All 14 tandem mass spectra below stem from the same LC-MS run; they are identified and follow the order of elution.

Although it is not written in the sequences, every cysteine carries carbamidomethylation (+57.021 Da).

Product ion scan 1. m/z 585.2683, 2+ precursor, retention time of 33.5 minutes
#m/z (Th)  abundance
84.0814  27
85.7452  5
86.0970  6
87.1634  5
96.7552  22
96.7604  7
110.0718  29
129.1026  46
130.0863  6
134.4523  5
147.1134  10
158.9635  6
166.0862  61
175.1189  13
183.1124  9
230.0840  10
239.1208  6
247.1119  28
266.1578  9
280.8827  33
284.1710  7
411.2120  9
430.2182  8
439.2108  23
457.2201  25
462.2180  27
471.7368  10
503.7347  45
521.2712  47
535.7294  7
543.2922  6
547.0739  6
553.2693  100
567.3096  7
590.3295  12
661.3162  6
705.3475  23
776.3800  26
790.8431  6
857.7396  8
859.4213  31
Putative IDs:
  VM[Oxidation]M[Oxidation]ADKETGR - near certain
Fragment annotation: p-CH4SO++ at 553.2693, y9-CH4SO++ at 503.7347, y8-CH4SO+ at 859.4213, b2+ at 247.1119, imm(K-NH3) at 84.0814, y8++ at 462.2180, y7+ at 776.3800, y6+ at 705.3475, y1+ at 175.1189, y5+ at 590.3295, b2-CH4SO+ at 183.1124, y8-CH4SO++ at 430.2182, y9++ at 535.7294

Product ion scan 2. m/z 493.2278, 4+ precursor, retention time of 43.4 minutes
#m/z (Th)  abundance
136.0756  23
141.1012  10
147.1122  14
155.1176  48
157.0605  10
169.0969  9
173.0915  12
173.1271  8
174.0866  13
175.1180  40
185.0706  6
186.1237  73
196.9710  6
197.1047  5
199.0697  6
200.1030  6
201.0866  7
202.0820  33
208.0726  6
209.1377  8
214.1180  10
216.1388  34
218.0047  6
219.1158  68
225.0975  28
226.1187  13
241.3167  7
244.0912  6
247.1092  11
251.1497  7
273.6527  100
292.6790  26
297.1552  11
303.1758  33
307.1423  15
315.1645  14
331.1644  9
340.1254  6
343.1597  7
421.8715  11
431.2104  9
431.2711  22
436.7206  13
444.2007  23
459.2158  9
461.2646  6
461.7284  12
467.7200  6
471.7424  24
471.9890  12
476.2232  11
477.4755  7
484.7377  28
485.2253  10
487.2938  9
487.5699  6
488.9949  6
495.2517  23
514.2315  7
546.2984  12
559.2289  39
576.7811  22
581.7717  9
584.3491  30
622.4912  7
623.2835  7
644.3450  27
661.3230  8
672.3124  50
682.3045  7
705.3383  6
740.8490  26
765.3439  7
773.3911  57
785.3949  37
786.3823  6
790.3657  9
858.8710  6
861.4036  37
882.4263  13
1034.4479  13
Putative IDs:
  M[Oxidation]VNEAEQYKAEDDKQR - near certain
Fragment annotation: y4++ at 273.6527, a2+ at 219.1158, y1+ at 175.1180, y7+ at 861.4036, y3++ at 216.1388, y2+ at 303.1758, y12++ at 740.8490, imm(Y) at 136.0756, y8++ at 495.2517, y9++ at 576.7811, y3+ at 431.2711, y4+ at 546.2984, b3-CH4SO+ at 297.1552, b2+ at 247.1092, y6+ at 790.3657, y7++ at 431.2104, y5++ at 331.1644, y5+ at 661.3230, internal VNE at 343.1597, y11++ at 705.3383

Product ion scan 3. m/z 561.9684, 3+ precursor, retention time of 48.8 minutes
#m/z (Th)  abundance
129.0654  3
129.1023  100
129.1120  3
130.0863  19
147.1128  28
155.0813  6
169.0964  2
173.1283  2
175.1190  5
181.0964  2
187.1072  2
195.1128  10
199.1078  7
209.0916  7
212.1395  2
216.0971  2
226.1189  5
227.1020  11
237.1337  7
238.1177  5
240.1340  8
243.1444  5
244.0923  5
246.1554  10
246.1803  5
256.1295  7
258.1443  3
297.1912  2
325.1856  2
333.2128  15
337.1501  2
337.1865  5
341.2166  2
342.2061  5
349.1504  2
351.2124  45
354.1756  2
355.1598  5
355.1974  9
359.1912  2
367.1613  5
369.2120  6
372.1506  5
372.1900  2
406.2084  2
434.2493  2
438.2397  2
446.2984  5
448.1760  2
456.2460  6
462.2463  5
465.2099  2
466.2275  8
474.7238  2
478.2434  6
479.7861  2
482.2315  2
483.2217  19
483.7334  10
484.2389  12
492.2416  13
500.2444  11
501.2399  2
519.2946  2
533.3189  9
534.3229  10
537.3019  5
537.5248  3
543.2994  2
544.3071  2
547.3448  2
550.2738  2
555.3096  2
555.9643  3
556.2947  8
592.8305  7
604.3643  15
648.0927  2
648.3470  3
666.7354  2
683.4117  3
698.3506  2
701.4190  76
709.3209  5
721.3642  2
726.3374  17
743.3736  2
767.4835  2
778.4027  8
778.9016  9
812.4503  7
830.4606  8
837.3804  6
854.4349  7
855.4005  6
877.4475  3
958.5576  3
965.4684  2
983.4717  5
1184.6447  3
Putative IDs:
  KNEQPEKEPGTLSVK - near certain
Fragment annotation: y1-H2O+ at 129.1023, y7+ at 701.4190, y7++ at 351.2124, y1+ at 147.1128, y1-NH3+ at 130.0863, b4-NH3+ at 483.2217, b6+ at 726.3374, y6+ at 604.3643, y3+ at 333.2128, b8++ at 492.2416, internal PEKE at 484.2389, internal PE at 227.1020, b4+ at 500.2444, b8-NH3++ at 483.7334, y14++ isotope at 778.9016, internal PEK at 355.1974, internal EK-H2O at 240.1340, y14++ at 778.4027, p-NH3+++ at 556.2947, y8+ at 830.4606, b7+ at 854.4349, internal PE-CO at 199.1078, y8-H2O+ at 812.4503, internal PE-H2O at 209.0916, y11++ at 592.8305, internal PGT at 256.1295, internal PGTLS at 456.2460, internal PGTL at 369.2120, internal PG at 155.0813, y4+ at 446.2984, b2+ at 243.1444, internal NEQ at 372.1506, internal PGT-H2O at 238.1177, internal NE at 244.0923, b2-NH3+ at 226.1189, y2+ at 246.1803, b8+ at 983.4717, b6-NH3+ at 709.3209, internal PEK-H2O at 337.1865, y7-H2O++ at 342.2061, b3-NH3+ at 355.1598, y11+ at 1184.6447, y12-NH3++ at 648.3470, p-H2O+++ at 555.9643, internal EK at 258.1443, y9+ at 958.5576, y7-H2O+ at 683.4117, b3-H2O+ at 354.1756, y12+++ at 438.2397, b8-H2O+ at 965.4684, b3+ at 372.1900, internal PGTLSV at 555.3096, internal NE-CO at 216.0971, a6+ at 698.3506, y9++ at 479.7861, b4-H2O+ at 482.2315, y5+ at 547.3448, internal SV at 187.1072, internal GTLS at 359.1912, internal SV-H2O at 169.0964, y10++ at 544.3071

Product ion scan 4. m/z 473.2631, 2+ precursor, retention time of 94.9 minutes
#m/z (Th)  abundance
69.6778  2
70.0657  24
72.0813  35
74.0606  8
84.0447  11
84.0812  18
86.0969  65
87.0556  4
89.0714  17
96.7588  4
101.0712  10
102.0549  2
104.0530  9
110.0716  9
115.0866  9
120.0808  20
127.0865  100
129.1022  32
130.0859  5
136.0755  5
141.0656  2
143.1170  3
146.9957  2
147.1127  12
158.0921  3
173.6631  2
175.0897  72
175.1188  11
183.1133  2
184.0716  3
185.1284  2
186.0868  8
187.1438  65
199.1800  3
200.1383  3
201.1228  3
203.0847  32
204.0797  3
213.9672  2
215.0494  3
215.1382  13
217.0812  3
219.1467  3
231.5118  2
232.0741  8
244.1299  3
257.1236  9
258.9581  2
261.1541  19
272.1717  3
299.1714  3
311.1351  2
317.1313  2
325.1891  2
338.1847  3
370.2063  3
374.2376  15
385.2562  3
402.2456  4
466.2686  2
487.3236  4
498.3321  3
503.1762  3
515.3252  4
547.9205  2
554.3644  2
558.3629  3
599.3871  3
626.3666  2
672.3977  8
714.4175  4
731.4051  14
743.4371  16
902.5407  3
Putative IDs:
  AMANALLNK - near certain
Fragment annotation: a2+ at 175.0897, imm(L/I) at 86.0969, b2+ at 203.0847, y1-H2O+ at 129.1022, y2+ at 261.1541, imm(K-NH3) at 84.0812, y7+ at 743.4371, y3+ at 374.2376, y1+ at 147.1127, internal ANA at 257.1236, imm(M) at 104.0530, y6+ at 672.3977, y1-NH3+ at 130.0859, y4+ at 487.3236, imm(N) at 87.0556, y5+ at 558.3629, internal NAL at 299.1714, internal ANAL at 370.2063, y2-NH3+ at 244.1299

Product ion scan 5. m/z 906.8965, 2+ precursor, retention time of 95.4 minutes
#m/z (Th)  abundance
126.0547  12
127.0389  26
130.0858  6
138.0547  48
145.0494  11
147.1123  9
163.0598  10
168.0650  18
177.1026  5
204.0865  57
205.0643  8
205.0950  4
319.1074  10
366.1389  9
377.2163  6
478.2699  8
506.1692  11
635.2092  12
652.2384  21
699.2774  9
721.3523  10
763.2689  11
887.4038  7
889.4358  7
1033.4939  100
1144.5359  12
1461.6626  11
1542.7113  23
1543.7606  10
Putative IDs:
  GFM[Oxidation]GNEQPSQDQTMVK - near certain
Fragment annotation: y9+ at 1033.4939, b6+ at 652.2384, b6-NH3+ at 635.2092, y10-NH3+ at 1144.5359, y13+ at 1461.6626, b7-NH3+ at 763.2689, b5-NH3+ at 506.1692, internal M[Oxidation]GN at 319.1074, y6+ at 721.3523, y1+ at 147.1123, y4+ at 478.2699, internal M[Oxidation]G at 205.0643, y1-NH3+ at 130.0858, y3+ at 377.2163, a2+ at 177.1026, b2+ at 205.0950

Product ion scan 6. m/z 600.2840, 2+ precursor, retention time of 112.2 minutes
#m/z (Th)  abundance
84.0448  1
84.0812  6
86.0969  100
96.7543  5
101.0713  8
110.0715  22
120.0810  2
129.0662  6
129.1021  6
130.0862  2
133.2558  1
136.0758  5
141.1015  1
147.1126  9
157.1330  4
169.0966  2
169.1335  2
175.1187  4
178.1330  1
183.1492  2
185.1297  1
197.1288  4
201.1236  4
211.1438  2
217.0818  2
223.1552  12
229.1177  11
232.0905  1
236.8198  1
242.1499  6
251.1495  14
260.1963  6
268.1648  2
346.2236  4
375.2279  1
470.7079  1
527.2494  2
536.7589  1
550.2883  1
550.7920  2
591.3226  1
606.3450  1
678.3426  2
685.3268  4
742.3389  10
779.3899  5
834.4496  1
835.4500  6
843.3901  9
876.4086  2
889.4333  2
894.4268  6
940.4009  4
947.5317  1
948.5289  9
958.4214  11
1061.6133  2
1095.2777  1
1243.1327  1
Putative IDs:
  GAIDTGYM[Oxidation]DIK - near certain
Fragment annotation: imm(L/I) at 86.0969, internal ID at 229.1177, y8+ at 958.4214, y6+ at 742.3389, y1+ at 147.1126, y7+ at 843.3901, a2+ at 101.0713, y1-H2O+ at 129.1021, imm(K-NH3) at 84.0812, y8-CH4SO+ at 894.4268, b2+ at 129.0662, y2+ at 260.1963, b3+ at 242.1499, imm(Y) at 136.0758, y7-CH4SO+ at 779.3899, internal ID-CO at 201.1236, internal AI-CO at 157.1330, y8-H2O+ at 940.4009, y5+ at 685.3268, y6-CH4SO+ at 678.3426, internal DT at 217.0818, y9-H2O++ at 527.2494, y1-NH3+ at 130.0862, y3+ at 375.2279, internal AI at 185.1297, y8-H2O++ at 470.7079

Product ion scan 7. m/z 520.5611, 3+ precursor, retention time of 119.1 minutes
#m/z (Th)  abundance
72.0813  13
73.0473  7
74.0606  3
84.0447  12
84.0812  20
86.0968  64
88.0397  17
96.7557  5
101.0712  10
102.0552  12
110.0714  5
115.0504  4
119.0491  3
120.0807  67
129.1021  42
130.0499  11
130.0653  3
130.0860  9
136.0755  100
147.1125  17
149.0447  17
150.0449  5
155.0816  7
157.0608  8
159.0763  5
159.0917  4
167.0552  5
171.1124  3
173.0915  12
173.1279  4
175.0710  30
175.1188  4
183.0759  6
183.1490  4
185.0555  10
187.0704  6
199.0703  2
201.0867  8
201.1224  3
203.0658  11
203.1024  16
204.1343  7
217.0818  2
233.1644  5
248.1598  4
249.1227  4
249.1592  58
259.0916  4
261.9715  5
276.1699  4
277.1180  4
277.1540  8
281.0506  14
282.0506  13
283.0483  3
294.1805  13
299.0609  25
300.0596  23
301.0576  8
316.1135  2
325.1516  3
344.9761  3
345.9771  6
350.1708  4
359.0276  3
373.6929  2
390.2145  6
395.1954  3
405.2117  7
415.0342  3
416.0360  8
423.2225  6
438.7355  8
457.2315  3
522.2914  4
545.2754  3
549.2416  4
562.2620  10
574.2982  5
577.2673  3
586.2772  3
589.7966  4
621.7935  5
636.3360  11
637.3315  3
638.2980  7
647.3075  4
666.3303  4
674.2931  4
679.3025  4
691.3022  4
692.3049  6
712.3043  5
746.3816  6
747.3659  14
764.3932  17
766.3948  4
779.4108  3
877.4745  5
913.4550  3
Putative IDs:
  DSDAEEFKGWM[Oxidation]TK - near certain
Fragment annotation: imm(F) at 120.0807, y1-H2O+ at 129.1021, a2+ at 175.0710, imm(K-NH3) at 84.0812, y1+ at 147.1125, a1+ at 88.0397, imm(E) at 102.0552, imm(E-H2O) at 84.0447, b2+ at 203.0658, b2-H2O+ at 185.0555, y1-NH3+ at 130.0860, y5+ at 638.2980, y10++ at 621.7935, y5-CH4SO+ at 574.2982, y11++ at 679.3025, y2+ at 248.1598, y11-CH4SO++ at 647.3075, imm(W) at 159.0917, y6+ at 766.3948, y10-CH4SO++ at 589.7966, y9++ at 586.2772, y1++ at 74.0606, y9-H2O++ at 577.2673, y7++ at 457.2315, y7+ at 913.4550, y3+ at 395.1954, internal DAE at 316.1135
Another precursor seems to contribute: YLQNVEFK, charge 2, m/z 520.77; its peaks: b2+ at 277.1540, y2+ at 294.1805, b3+ at 405.2117, y3+ at 423.2225, y4+ at 522.2914, y5+ at 636.3360, b6+ at 747.3659, y6+ at 764.3932, y7+ at 877.4745

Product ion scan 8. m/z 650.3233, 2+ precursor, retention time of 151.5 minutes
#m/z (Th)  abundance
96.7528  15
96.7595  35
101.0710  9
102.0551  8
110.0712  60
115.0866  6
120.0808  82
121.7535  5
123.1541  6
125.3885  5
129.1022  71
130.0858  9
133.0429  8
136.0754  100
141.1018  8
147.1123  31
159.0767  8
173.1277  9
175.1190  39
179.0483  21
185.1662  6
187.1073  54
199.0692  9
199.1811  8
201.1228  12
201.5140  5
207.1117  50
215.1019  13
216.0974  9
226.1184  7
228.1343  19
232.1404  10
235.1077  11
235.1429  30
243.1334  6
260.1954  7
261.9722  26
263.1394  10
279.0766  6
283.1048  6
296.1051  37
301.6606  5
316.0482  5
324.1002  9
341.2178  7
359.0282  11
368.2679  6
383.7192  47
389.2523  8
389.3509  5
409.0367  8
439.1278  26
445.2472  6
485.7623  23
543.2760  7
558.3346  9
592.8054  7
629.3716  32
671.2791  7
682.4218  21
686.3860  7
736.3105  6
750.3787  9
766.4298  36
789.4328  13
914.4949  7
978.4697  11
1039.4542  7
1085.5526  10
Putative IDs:
  DVDGFHALNVGR - near certain
Fragment annotation: imm(F) at 120.0808, imm(H) at 110.0712, a2+ at 187.1073, y7++ at 383.7192, y1+ at 175.1190, y7+ at 766.4298, y6+ at 629.3716, y9++ at 485.7623, b2+ at 215.1019, y2+ at 232.1404, y10+ at 1085.5526, y5+ at 558.3346, y10++ at 543.2760, y11++ at 592.8054, b6+ at 671.2791, y4+ at 445.2472

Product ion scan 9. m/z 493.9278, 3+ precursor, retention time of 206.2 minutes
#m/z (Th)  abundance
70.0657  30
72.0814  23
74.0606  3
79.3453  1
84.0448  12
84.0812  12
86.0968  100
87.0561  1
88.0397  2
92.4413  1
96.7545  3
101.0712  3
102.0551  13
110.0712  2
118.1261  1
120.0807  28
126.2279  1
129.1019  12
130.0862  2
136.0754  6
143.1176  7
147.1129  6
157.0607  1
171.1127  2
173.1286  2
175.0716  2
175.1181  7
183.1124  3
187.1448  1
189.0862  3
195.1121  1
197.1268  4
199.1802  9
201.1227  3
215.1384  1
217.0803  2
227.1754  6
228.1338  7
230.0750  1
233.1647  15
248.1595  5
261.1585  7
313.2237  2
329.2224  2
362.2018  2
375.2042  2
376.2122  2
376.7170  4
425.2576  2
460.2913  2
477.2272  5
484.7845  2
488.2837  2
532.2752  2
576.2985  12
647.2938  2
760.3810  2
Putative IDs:
  LFIGGLSSEVDNTK - near certain
Fragment annotation: imm(L/I) at 86.0968, imm(F) at 120.0807, imm(V) at 72.0814, a2+ at 233.1647, imm(E) at 102.0551, imm(E-H2O) at 84.0448, y1-H2O+ at 129.1019, imm(K-NH3) at 84.0812, y5+ at 576.2985, b2+ at 261.1585, internal IG-CO at 143.1176, internal IGG at 228.1338, y1+ at 147.1129, y4+ at 477.2272, y2+ at 248.1595, internal SE-CO at 189.0862, internal LS at 201.1227, y1++ at 74.0606, internal LS-H2O at 183.1124, y1-NH3+ at 130.0862, y3+ at 362.2018, internal SE at 217.0803, internal SS at 175.0716, imm(D) at 88.0397, b5+ at 488.2837, internal IG at 171.1127, internal LS-CO at 173.1286, a5+ at 460.2913, internal FIGG at 375.2042, imm(N) at 87.0561, internal DN at 230.0750, internal SS-H2O at 157.0607

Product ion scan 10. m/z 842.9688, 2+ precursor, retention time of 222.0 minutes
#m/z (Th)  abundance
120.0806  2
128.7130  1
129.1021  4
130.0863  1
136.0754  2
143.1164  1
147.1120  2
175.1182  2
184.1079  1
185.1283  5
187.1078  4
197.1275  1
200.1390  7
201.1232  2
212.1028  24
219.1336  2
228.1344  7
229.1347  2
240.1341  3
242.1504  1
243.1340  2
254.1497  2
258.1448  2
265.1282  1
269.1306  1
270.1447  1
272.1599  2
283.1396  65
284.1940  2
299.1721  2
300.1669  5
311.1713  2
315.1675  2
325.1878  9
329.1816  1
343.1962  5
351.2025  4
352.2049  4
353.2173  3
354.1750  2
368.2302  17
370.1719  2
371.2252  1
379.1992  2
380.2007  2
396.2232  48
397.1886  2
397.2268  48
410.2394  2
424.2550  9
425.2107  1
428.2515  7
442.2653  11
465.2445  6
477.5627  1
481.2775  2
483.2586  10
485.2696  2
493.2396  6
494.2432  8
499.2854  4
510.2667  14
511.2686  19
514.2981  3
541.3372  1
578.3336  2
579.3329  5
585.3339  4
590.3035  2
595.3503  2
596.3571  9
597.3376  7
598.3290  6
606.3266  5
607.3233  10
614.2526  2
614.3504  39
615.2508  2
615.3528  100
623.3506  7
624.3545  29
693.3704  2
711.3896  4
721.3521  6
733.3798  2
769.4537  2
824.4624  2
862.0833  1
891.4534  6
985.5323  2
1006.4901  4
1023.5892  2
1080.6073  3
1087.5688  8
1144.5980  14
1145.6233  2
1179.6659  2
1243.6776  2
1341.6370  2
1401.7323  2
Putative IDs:
  LAVSAVGPVAVGM[Oxidation]DAALK - very likely
Fragment annotation: y12+ at 1144.5980, b5+ at 442.2653, b5-H2O+ at 424.2550, y11+ at 1087.5688, y9+ at 891.4534, y7+ at 721.3521, b2+ at 185.1283, y1-H2O+ at 129.1021, y5-H2O+ at 499.2854, b4-H2O+ at 353.2173, b3+ at 284.1940, y13+ at 1243.6776, y13-CH4SO+ at 1179.6659, y1+ at 147.1120, y15+ at 1401.7323, y1-NH3+ at 130.0863, b4+ at 371.2252, b6+ at 541.3372

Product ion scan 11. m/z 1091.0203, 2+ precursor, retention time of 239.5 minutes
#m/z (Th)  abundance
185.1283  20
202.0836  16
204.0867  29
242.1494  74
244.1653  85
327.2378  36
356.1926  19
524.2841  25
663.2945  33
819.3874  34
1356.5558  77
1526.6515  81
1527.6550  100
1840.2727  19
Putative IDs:
  IAGINSVGLGSDYDGVCCVPK - very likely
Fragment annotation: y14+ isotope at 1527.6550, y2+ at 244.1653, y14+ at 1526.6515, y12+ at 1356.5558, b3+ at 242.1494, y7+ at 819.3874, y5+ at 663.2945, b2+ at 185.1283, internal AGIN at 356.1926, internal NS at 202.0836

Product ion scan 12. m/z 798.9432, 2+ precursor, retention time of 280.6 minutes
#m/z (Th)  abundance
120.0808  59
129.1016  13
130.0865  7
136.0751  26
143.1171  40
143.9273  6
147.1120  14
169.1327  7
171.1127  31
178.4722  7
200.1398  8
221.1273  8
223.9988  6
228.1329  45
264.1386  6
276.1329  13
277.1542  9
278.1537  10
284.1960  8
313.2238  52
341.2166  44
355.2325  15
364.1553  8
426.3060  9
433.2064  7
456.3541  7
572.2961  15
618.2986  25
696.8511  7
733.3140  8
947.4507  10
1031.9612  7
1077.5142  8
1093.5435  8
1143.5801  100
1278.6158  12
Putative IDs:
  AVGILPVTLDTPMNR - very likely
Fragment annotation: y10+ at 1143.5801, a4+ at 313.2238, b3+ at 228.1329, b4+ at 341.2166, a2+ at 143.1171, b2+ at 171.1127, y5+ at 618.2986, y10++ at 572.2961, y8+ at 947.4507, internal GIL at 284.1960, a3+ at 200.1398

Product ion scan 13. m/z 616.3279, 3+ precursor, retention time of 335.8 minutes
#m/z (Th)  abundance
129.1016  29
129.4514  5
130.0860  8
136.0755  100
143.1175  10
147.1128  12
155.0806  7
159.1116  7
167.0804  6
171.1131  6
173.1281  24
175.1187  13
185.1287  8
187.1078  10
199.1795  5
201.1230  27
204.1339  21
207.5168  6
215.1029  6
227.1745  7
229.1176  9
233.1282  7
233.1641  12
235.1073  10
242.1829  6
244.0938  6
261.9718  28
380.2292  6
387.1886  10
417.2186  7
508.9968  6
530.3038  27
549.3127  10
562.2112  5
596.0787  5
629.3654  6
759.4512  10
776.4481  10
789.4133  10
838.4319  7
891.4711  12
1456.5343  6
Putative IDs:
  VESAGAAVTGIDFVLQNR - very likely
Fragment annotation: a2+ at 201.1230, y4+ at 530.3038, y1+ at 175.1187, y7+ at 891.4711, b4+ at 387.1886, y6+ at 776.4481, b2+ at 229.1176, y3+ at 417.2186, y5+ at 629.3654

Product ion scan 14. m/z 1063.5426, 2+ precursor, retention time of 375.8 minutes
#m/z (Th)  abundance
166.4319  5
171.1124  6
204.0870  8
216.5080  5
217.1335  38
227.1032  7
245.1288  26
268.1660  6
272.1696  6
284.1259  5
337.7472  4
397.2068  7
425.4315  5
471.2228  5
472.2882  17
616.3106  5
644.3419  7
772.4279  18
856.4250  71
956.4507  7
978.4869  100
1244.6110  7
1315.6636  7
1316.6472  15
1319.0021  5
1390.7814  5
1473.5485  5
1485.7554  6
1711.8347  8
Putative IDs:
  AVPFPEGLAEDIDKGDVTPR - near certain
Fragment annotation: y18++ at 978.4869, y16++ at 856.4250, internal PF-CO at 217.1335, internal PF at 245.1288, y7+ at 772.4279, y4+ at 472.2882, y16+ at 1711.8347, internal PE at 227.1032, internal PEGL at 397.2068, y6+ at 644.3419, y11+ at 1244.6110, y12+ at 1315.6636, y2+ at 272.1696, b3+ at 268.1660, y14+ at 1485.7554, b2+ at 171.1124, internal PFPE at 471.2228, internal PEG at 284.1259

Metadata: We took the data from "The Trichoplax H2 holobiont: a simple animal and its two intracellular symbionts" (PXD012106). The sample originates from Trichoplax sp. H2. Sample conditions: material: whole animals. The protease here was trypsin. The instrument was Q Exactive, and the fragmentation method was HCD.